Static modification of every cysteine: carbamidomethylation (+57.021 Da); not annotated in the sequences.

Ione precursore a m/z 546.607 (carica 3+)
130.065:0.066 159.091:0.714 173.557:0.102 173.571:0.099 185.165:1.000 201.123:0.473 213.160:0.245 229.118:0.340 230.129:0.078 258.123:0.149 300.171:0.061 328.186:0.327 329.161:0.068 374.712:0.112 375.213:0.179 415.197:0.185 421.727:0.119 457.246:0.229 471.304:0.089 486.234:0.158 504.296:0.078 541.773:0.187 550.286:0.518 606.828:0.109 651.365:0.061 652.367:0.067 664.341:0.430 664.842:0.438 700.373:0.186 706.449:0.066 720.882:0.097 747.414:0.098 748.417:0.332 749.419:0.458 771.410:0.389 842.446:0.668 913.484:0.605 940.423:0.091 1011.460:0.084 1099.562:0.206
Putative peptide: VIDIWAAANDRVS[Phospho]K, 99%
Mods: phosphorylation on S13
Molecular formula: C69H113N20O24P
Bonds covered: 4 of 13
Measured neutral mass: 1636.799 Da
Stretches of unproven order: V1-I2, I4-W5, A7-K14
Fragment matches:
185.165 a2
159.091 immonium W
842.446 y8-H3PO4
913.484 y9-H3PO4
550.286 y10-H3PO4^2
201.123 int. ID-CO
664.842 y12-H3PO4^2 M+1
664.341 y12-H3PO4^2
771.410 y7-H3PO4
229.118 int. ID
328.186 b3
213.160 b2
457.246 y9-H3PO4^2
1099.562 y10-H3PO4
700.373 y6-H3PO4
415.197 int. DIW
486.234 int. DIWA
258.123 int. WA
421.727 y8-H3PO4^2
606.828 y11-H3PO4^2
720.882 y13-H3PO4^2
940.423 y8
471.304 y4-H3PO4
1011.460 y9
230.129 int. WA-CO
329.161 int. WAA
300.171 int. IW

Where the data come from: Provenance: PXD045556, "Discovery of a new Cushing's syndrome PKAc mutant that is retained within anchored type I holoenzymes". The study's record names Escherichia coli and Homo sapiens. Experimental condition: material: purified recombinant PKA catalytic subunit; genotype: PKAc W196G; method: nano-LC C18, Orbitrap Fusion, HCD DDA.